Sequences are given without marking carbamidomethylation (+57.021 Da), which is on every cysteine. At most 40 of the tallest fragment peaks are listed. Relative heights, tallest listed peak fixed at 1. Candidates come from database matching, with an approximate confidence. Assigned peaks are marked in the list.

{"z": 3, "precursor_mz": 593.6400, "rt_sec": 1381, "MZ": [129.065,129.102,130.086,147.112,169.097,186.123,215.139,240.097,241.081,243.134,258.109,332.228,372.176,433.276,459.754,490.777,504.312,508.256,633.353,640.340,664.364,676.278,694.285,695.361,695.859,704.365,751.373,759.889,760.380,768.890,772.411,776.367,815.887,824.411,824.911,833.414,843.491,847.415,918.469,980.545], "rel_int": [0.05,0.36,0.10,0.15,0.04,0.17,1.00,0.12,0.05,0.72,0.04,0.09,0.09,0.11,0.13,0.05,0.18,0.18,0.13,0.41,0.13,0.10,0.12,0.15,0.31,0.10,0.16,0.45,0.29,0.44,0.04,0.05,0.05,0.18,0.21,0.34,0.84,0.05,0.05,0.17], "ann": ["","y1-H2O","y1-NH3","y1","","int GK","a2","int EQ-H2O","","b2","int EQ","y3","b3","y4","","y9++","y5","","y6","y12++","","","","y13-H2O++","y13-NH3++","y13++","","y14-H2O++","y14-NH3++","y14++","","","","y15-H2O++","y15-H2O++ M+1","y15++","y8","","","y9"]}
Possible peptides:
1) LEEQGNQHPIEATGKK, probability 0.99
Modified residues: none
Molecular formula: C75H123N23O27
Theoretical neutral mass: 1777.8959 Da
Cleavages seen: 11 of 15
From protein: Ketol-acid reductoisomerase (NADP(+)) (ilvC, A0A9R0NT84)
Protein positions: 306-321
Measured neutral mass: 1777.898 Da

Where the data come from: The specimen is from Amycolatopsis mediterranei S699. Recorded for this sample: material: cells. Cleavage enzyme: trypsin. Source instrument: Q Exactive.